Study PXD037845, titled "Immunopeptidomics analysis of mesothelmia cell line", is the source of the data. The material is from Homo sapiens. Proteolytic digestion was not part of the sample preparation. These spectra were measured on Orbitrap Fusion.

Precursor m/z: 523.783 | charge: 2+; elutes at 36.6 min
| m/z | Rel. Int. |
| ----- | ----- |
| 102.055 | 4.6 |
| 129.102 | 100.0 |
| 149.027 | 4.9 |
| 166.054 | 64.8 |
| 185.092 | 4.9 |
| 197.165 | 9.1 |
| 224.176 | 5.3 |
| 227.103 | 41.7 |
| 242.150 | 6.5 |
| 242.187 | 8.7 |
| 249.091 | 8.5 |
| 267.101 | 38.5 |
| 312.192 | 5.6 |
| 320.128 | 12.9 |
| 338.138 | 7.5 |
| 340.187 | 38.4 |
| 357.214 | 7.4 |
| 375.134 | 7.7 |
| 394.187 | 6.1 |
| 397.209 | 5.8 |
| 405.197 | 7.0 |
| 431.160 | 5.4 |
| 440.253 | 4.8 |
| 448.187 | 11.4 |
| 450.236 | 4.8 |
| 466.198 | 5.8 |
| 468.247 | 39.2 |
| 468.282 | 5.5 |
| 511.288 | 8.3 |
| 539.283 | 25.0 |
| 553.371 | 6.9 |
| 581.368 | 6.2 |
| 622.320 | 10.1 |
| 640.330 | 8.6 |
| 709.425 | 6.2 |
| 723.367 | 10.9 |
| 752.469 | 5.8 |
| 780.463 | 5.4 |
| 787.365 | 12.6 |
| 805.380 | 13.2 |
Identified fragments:
- 102.055: E immonium
- 166.054: y1+
- 224.176: b2-H2O+
- 242.187: b2+
- 249.091: y2-H2O+
- 267.101: y2+
- 320.128: y3-H2O+
- 338.138: y3+
- 340.187: int. IPE
- 448.187: y4-H2O+
- 466.198: y4+
- 468.247: int. PEIQ
- 468.282: b4+
- 539.283: int. PEIQA
- 553.371: a5+
- 581.368: b5+
- 640.330: int. PEIQAT
- 709.425: b6+
- 752.469: a7+
- 780.463: b7+
- 787.365: y7-H2O+
- 805.380: y7+
Best hit: KIPEIQATM(+15.99)
Estimated probability: 0.99
PTMs: oxidation on M9
Molecular formula: C45H79N11O15S
Matched intensity: 58%
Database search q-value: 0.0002